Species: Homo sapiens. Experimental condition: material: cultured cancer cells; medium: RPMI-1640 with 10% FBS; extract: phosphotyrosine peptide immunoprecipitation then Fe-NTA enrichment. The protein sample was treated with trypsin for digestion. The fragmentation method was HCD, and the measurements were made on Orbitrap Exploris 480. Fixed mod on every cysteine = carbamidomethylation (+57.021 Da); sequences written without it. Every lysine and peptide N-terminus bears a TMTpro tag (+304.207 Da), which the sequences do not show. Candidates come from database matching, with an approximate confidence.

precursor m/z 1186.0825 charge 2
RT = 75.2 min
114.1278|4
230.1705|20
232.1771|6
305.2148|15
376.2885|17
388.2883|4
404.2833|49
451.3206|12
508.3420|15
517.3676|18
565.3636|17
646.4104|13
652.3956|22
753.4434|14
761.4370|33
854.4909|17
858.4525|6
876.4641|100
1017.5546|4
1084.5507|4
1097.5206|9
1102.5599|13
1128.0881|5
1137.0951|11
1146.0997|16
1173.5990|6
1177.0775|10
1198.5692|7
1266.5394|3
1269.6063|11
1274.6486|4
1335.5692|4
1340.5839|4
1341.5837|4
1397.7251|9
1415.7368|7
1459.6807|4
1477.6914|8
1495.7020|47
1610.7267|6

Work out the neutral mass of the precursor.
Taking the proton mass 1.00728 off the m/z and then multiplying by 2 gives 2370.150 Da.

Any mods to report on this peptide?
Yes, modified as follows: phosphorylation on Y10.

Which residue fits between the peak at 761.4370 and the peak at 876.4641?
A residue mass of 115.0269, that of aspartate (D), matches the observed gap of 115.0271.

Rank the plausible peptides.
VLEDDPEATY(ph)TTSGGK (confidence 99%)

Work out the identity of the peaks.
305.2148 is whole tag | 376.2885 is a1 | 404.2833 is b1 | 451.3206 is y1 | 508.3420 is y2 | 517.3676 is b2 | 565.3636 is y3 | 646.4104 is b3 | 652.3956 is y4 | 753.4434 is y5 | 761.4370 is b4 | 854.4909 is y6 | 858.4525 is b5-H2O | 876.4641 is b5 | 1084.5507 is b7-H2O | 1097.5206 is y7 | 1102.5599 is b7 | 1137.0951 is prec-H3PO4²⁺ | 1173.5990 is b8 | 1177.0775 is prec-H2O²⁺ | 1198.5692 is y8 | 1269.6063 is y9 | 1274.6486 is b9 | 1477.6914 is y11-H2O | 1495.7020 is y11 | 1610.7267 is y12